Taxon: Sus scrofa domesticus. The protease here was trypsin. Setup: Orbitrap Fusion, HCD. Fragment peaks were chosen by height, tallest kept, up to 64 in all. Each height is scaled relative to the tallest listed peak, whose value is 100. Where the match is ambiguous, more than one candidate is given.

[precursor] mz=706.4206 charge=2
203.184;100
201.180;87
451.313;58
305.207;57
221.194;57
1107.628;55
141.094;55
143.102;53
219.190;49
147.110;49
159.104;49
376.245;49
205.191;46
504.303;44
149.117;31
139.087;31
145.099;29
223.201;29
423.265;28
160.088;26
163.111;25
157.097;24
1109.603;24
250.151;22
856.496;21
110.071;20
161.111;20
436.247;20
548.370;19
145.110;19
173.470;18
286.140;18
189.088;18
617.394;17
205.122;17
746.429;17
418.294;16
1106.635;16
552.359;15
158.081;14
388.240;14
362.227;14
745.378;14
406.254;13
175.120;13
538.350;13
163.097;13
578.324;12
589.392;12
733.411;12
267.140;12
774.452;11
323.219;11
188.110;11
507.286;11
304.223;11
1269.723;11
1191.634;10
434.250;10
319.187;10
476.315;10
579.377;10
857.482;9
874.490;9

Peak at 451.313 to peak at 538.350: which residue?
With a residue mass of 87.032, serine (S) matches the gap of 87.037.

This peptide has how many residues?
The peptide is 7 residues long.

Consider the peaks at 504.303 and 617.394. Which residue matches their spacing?
The spacing of 113.091 matches leucine or isoleucine (L/I), whose residue mass is 113.084.

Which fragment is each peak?
376.245 b1
451.313 y1
476.315 a2
504.303 b2
538.350 y2
589.392 a3
617.394 b3
746.429 b4
856.496 b5-18
857.482 b5-17
874.490 b5

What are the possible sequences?
(itraq8)-AQLEQSK(itraq8) (confidence 98%)

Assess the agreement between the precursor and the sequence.
Theoretical m/z = 706.4219, thus error = -1.8 ppm.